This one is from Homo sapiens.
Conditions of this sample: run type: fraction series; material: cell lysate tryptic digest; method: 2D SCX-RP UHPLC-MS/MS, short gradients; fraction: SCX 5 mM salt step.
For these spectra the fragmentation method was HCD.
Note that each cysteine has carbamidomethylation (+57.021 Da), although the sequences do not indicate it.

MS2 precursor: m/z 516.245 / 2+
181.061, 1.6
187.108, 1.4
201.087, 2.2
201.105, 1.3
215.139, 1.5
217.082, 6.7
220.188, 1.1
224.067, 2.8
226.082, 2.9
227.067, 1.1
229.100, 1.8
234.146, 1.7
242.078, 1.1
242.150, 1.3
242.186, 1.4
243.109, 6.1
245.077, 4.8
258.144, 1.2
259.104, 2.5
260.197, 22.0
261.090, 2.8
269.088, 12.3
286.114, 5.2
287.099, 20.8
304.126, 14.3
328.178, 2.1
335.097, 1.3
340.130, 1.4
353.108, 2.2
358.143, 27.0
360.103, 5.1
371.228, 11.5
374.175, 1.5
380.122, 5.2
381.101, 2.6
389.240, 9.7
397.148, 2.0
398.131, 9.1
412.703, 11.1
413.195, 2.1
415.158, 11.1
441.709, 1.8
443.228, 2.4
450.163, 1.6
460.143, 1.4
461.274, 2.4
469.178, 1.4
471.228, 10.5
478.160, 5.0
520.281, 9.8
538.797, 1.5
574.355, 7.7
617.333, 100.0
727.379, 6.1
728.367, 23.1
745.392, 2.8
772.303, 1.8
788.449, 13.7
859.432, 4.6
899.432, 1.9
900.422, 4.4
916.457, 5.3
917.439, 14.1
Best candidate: N(+0.98)GNQPMEIK
P(correct): 0.98
Close rivals: none found
Molecular formula: C42H70N12O16S | Monoisotopic mass: 1030.4753 Da | Bonds covered: 7 of 8 | Neutral mass: 1030.475 Da | Stretches of unproven order: I8-K9
Identified fragments:
- y5+, 617.333
- int(PME), 358.143
- y6-NH3+, 728.367
- y2+, 260.197
- b3+, 287.099
- b3-H2O+, 269.088
- y3-H2O+, 371.228
- b4+, 415.158
- int(PMEI), 471.228
- y4+, 520.281
- y3+, 389.240
- b4-NH3+, 398.131
- int(NQ), 243.109
- y6-H2O+, 727.379
- y8+, 916.457
- y7+, 859.432
- int(ME), 261.090
- y6+, 745.392
- a3+, 259.104
- b4-H2O+, 397.148
- y8-NH3+, 899.432
- int(PM), 229.100
- int(MEI), 374.175
- y2-H2O+, 242.186
- int(PM-CO), 201.105